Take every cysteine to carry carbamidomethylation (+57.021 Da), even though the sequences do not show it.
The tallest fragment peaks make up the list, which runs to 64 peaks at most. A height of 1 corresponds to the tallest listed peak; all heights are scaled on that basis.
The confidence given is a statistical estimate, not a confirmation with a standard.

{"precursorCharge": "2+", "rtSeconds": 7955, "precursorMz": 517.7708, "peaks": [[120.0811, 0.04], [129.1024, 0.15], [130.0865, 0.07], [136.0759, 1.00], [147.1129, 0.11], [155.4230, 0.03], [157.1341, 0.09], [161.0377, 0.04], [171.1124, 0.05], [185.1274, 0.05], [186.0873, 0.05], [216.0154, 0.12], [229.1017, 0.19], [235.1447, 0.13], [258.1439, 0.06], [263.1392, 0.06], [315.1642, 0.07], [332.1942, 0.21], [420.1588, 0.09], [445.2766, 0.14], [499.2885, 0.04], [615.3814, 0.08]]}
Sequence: no peptide assigned
Measured neutral mass: 1033.527 Da

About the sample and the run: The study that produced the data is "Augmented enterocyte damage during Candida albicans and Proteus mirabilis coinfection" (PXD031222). Species in the dataset: Candida albicans and Proteus mirabilis HI4320. Recorded for this sample: strain: HI4320; medium: KBM cell culture medium; treatment: none (unconditioned medium); time: 5 h. Digest: trypsin. The instrument was Q Exactive HF.